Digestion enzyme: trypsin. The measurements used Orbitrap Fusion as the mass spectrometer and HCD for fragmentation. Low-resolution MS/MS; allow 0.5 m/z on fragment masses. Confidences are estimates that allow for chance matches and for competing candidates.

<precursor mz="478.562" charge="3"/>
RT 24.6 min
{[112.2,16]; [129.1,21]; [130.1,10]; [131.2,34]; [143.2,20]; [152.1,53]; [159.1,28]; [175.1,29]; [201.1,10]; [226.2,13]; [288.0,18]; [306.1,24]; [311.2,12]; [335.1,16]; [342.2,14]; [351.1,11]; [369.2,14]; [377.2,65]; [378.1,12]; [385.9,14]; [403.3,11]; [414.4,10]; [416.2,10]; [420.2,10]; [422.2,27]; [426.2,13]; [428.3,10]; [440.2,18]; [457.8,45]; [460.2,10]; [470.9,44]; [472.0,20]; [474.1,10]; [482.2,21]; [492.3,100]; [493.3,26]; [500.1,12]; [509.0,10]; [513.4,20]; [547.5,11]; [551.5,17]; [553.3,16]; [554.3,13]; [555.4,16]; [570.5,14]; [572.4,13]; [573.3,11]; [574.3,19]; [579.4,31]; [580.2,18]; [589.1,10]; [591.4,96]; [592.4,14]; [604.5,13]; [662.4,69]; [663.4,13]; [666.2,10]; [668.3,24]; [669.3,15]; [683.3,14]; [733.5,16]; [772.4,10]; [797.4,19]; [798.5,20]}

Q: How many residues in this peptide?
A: Length: 13 residues.

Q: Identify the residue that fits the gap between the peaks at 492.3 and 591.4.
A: It works out to 99.1, which fits valine (V) (residue mass 99.1).

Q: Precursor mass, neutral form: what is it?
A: By the relation M = (m/z − 1.00728) × 3, M is 1432.664 Da.

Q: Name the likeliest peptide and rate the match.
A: EKEADQAAVDAMR, probability 99%

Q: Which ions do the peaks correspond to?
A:
m/z 492.3: y4
m/z 591.4: y5
m/z 662.4: y6
m/z 377.2: y3
m/z 175.1: y1
m/z 422.2: b8++ or y8-H2O++
m/z 493.3: y4 13C
m/z 574.3: y5-NH3
m/z 440.2: b4-H2O
m/z 592.4: y5 13C
m/z 369.2: b3-H2O
m/z 683.3: b6-H2O
m/z 663.4: y6 13C
m/z 378.1: y3 13C
m/z 351.1: b6++
m/z 772.4: b7

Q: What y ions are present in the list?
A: y1, y3, y4, y5 and y6.